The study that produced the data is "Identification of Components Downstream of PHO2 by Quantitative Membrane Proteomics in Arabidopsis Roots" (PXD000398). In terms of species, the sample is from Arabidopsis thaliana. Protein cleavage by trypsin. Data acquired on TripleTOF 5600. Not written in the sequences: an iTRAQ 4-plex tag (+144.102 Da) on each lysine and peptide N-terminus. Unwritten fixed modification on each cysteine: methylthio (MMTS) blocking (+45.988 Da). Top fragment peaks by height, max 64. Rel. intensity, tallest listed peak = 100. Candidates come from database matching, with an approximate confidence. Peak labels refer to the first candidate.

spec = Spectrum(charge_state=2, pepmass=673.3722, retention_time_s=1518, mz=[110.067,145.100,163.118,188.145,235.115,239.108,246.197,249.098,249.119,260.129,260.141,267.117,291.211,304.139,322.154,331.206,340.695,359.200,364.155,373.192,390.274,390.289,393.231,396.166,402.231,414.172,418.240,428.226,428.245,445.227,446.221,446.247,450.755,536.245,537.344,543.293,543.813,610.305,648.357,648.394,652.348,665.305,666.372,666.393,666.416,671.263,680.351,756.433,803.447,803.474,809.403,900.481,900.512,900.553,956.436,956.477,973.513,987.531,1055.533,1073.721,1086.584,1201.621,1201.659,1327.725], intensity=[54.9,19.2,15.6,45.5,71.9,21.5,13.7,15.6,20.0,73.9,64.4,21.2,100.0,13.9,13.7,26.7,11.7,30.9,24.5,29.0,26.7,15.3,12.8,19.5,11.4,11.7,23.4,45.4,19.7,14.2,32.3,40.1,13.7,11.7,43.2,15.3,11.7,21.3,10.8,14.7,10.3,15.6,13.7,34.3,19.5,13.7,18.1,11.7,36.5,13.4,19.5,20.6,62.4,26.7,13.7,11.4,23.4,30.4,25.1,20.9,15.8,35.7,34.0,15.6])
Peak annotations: 291.211 y1 +K, 390.289 y2 +V, 537.344 y3 +F, 666.393 y4 +E, 803.447 y5 +H, 402.231 y5++, 900.512 y6 +P, 450.755 y6++, 987.531 y7 +S, 543.813 y8++ +V, 260.141 b1 +D, 359.200 b2 +V, 543.293 b4 +SP, 680.351 b5 +H, 809.403 b6 +E, 956.477 b7 +F, 1055.533 b8 +V, 648.394 y4-H2O, 393.231 y5-H2O++, 428.226 b3-H2O, 331.206 a2, 418.240 a3, 304.139 internal SPH-H2O, 322.154 internal SPH, 610.305 internal PHEFV
Sequence: DVSPHEFVK
Assignment confidence: 99%
Lower-ranked matches: none found
PTMs: only the fixed ones
Calculated mass: 1344.7281 Da
Precursor error: +1.3 ppm
Intensity explained: 44%
Bond coverage: 8 of 8
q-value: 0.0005
From protein: Small ribosomal subunit protein eS19x (RPS19C, Q9FNP8)
Location: 9-17
Observed mass: 1344.730 Da
Order not fixed by the main ion series: none